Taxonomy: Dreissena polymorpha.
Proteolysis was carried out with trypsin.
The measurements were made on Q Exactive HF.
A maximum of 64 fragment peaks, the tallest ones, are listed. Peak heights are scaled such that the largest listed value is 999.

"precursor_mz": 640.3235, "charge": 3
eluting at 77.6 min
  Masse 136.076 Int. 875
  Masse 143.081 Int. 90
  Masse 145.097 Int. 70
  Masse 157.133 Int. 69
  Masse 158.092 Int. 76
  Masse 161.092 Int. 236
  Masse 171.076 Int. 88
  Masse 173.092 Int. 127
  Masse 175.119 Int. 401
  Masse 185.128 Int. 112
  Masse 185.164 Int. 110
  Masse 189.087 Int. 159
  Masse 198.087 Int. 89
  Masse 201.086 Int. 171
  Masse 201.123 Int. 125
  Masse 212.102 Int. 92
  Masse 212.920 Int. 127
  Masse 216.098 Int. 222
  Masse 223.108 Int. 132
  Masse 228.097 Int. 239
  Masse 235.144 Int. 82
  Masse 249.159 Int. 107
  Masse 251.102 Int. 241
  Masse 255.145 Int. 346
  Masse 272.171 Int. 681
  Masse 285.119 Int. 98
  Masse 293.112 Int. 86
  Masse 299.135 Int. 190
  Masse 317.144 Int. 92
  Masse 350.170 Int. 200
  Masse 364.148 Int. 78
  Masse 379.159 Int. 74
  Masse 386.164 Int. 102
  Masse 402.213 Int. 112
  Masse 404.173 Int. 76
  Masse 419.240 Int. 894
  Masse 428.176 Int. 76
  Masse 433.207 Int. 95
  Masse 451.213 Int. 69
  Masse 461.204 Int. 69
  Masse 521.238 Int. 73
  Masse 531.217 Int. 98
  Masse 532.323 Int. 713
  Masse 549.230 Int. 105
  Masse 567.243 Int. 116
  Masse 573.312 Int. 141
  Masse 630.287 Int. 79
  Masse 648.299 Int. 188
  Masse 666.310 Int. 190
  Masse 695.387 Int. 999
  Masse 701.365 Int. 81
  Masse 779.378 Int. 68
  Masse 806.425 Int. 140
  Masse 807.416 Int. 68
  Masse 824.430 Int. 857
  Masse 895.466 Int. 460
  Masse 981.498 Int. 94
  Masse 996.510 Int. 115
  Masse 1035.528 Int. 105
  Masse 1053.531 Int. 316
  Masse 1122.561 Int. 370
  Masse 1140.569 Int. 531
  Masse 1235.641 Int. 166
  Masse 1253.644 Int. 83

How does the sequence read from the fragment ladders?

The uncharged mass of the precursor at m/z 640.3235 (3+) is 1917.949 Da.

y ions: C-terminus first, starting mass water plus a proton (19.018):
y1 175.119: +156.101 = R
y2 272.171: +97.052 = P
y3 419.240: +147.069 = F
y4 532.323: +113.083 = L/I
y5 695.387: +163.064 = Y
y6 824.430: +129.043 = E
y7 895.466: +71.036 = A
y8 996.510: +101.044 = T
y9 1053.531: +57.021 = G
y10 1140.569: +87.038 = S
y11 1253.644: +113.075 = L/I
Spacing between the final y ion and MH+: 665.31 = an unread stretch

b series, read from the N-terminus, beginning at a proton (1.007):
b2 189.087: +188.080 = perhaps G + M, or S + T (order unknown)
b3 317.144: +128.057 = Q
b4 404.173: +87.029 = S
b5 567.243: +163.070 = Y
b6 666.310: +99.067 = V

From these steps alone: <188.080>QSYVLSGTAEYLFPR. Read L as L or I.

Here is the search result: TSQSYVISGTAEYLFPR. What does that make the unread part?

- TS: calculated 188.080, observed 188.080
Total: 1917.947 Da calculated, 1917.949 Da from the precursor.

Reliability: 99%
Fragment assignments: 175.12 (y1) | 272.17 (y2) | 419.24 (y3) | 532.32 (y4) | 695.39 (y5) | 824.43 (y6) | 895.47 (y7) | 996.51 (y8) | 1053.53 (y9) | 1140.57 (y10) | 1253.64 (y11) | 189.09 (b2) | 317.14 (b3) | 404.17 (b4) | 567.24 (b5) | 666.31 (b6) | 158.09 (y1-NH3) | 255.15 (y2-NH3) | 402.21 (y3-NH3) | 806.43 (y6-H2O) | 1035.53 (y9-H2O) | 1122.56 (y10-H2O) | 1235.64 (y11-H2O) | 171.08 (b2-H2O) | 299.14 (b3-H2O) | 386.16 (b4-H2O) | 549.23 (b5-H2O) | 648.30 (b6-H2O) | 161.09 (a2) | 145.10 (int. TA-CO) | 173.09 (int. TA) | 198.09 (int. SQ-H2O) | 201.09 (int. AE) | 201.12 (int. IS) | 216.10 (int. SQ) | 223.11 (int. SY-CO) | 251.10 (int. SY) | 293.11 (int. EY) | 350.17 (int. SYV) | 364.15 (int. AEY) | 379.16 (int. QSY) | 136.08 (Y immonium)